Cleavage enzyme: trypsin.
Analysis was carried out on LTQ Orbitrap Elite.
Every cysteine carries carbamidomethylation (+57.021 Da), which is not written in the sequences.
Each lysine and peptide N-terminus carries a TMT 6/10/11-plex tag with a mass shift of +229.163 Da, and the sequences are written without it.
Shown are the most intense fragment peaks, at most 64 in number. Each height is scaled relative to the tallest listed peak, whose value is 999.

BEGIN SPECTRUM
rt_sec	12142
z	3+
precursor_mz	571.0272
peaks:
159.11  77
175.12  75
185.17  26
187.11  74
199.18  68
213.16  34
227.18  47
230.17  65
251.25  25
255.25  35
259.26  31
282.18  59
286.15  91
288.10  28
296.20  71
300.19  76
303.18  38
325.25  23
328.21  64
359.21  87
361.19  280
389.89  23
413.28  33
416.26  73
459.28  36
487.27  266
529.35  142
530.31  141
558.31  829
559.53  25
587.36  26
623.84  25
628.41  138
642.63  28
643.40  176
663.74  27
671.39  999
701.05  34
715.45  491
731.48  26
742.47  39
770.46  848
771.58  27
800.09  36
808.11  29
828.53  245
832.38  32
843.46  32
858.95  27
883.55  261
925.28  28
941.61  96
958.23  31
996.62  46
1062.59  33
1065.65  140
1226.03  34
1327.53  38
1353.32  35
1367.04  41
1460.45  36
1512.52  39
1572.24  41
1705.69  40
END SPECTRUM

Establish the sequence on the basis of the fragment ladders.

From precursor m/z 571.0272 and charge 3+, the neutral mass comes to 1710.060 Da.

y-ion series, C-terminus onward, starting at 19.018 (water plus a proton):
y1 175.12: +156.10 = R
y2 303.18: +128.06 = Q
y3 416.26: +113.08 = L/I
y4 529.35: +113.09 = L/I
y5 628.41: +99.06 = V
y6 715.45: +87.04 = S
y7 828.53: +113.08 = L/I
y8 941.61: +113.08 = L/I
Last y ion to MH+: 769.46 = a gap, not read here

b ions read from the N-terminal end; the starting point is a proton (1.007):
b1 359.21: +358.20 = E with the terminal +229.16
b2 487.27: +128.06 = Q
b3 558.31: +71.04 = A
b4 671.39: +113.08 = L/I
b5 770.46: +99.07 = V
b6 883.55: +113.09 = L/I
b7 996.62: +113.07 = L/I

The peptide that matches is EQALVLLSVLIQR, with a calculated mass of 1710.061 Da. These steps cannot tell L from I.

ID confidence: 99%
Fragment assignments:
m/z 159.11: internal-SV-CO
m/z 175.12: y1
m/z 185.17: internal-LV-CO
m/z 187.11: internal-SV
m/z 199.18: internal-LL-CO
m/z 213.16: internal-LV
m/z 227.18: internal-LL
m/z 230.17: intact tag
m/z 282.18: internal-LSV-H2O
m/z 286.15: y2-NH3
m/z 300.19: internal-LSV
m/z 303.18: y2
m/z 359.21: b1
m/z 413.28: internal-VLLS
m/z 416.26: y3
m/z 459.28: a2
m/z 487.27: b2
m/z 529.35: y4
m/z 530.31: a3
m/z 558.31: b3
m/z 628.41: y5
m/z 643.40: a4
m/z 671.39: b4
m/z 715.45: y6
m/z 742.47: a5
m/z 770.46: b5
m/z 828.53: y7
m/z 883.55: b6
m/z 941.61: y8
m/z 996.62: b7
m/z 1065.65: b8-H2O